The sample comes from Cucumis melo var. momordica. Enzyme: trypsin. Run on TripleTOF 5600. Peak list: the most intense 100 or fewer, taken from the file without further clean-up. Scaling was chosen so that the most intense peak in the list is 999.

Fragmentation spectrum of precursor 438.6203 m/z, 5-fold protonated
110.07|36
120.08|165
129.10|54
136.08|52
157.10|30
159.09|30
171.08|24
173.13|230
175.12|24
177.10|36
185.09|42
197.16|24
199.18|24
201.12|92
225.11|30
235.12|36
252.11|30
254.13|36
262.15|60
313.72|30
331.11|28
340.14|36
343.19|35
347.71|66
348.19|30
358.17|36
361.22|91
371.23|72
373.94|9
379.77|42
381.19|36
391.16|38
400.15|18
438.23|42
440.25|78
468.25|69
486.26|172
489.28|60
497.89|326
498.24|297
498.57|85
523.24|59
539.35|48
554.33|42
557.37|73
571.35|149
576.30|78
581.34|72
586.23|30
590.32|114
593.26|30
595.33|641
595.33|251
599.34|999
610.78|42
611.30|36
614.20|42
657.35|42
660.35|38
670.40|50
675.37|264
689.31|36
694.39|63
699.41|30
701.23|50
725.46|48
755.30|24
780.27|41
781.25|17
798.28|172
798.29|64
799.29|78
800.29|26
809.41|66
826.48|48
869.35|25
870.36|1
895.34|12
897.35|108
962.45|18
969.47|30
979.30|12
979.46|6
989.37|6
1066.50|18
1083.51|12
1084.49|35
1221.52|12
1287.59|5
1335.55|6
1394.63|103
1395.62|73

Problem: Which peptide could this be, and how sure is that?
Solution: KLEDIVPSSHNC[Carbamidomethyl]DVPHVSR, probability 99%

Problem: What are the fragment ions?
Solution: [(110.07, "H immonium"), (175.12, "y1"), (235.12, "b4-NH3 2+"), (262.15, "y2"), (347.71, "y6 2+"), (361.22, "y3"), (371.23, "b3"), (468.25, "b4-H2O"), (486.26, "b4"), (497.89, "y13 3+"), (571.35, "a5"), (581.34, "b5-H2O"), (595.33, "y5"), (599.34, "b5"), (610.78, "y10 2+"), (689.31, "y12-NH3 2+"), (694.39, "y6"), (809.41, "y7"), (969.47, "y8"), (1083.51, "y9"), (1394.63, "y12"), (1395.62, "y12 iso1")]